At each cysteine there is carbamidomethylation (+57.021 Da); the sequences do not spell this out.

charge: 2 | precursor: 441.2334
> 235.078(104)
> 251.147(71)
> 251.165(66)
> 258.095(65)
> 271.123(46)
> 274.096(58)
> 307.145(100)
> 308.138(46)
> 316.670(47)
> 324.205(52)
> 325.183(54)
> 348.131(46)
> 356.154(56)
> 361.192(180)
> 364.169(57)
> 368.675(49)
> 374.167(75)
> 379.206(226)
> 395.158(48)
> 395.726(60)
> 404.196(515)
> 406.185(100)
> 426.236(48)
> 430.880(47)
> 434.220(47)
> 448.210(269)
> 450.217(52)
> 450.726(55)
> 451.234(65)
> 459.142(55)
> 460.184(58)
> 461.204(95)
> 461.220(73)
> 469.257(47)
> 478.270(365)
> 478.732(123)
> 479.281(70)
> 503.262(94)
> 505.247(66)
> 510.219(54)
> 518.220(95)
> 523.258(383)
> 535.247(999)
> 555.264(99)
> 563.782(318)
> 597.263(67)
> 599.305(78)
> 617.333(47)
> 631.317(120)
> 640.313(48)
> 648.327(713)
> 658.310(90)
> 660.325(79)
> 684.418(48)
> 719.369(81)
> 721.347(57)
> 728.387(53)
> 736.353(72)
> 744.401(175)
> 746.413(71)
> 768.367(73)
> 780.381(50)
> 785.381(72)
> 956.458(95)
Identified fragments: 307.15: y2, 404.20: y3, 503.26: y4, 631.32: y5, 744.40: y6, 251.15: b2, 379.21: b3, 478.27: b4, 361.19: b3-H2O, 325.18: int QVP
Best candidate: HLQVPCK
ID confidence: 0.99
Modified residues: only the fixed ones | Chemical formula: C38H64N12O10S | Monoisotopic mass: 880.4589 Da | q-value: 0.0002 | Source protein: LRRN4 C-terminal-like protein (LRRN4CL, Q8ND94) | Species: Homo sapiens | Neutral mass: 880.452 Da

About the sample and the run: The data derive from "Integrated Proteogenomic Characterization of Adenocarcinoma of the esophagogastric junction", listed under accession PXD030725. The sample was taken from Homo sapiens. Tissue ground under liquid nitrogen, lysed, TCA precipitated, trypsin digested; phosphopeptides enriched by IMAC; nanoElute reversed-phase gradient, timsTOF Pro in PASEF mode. Conditions of this sample: material: esophagogastric junction tissue. Digestion protease: trypsin.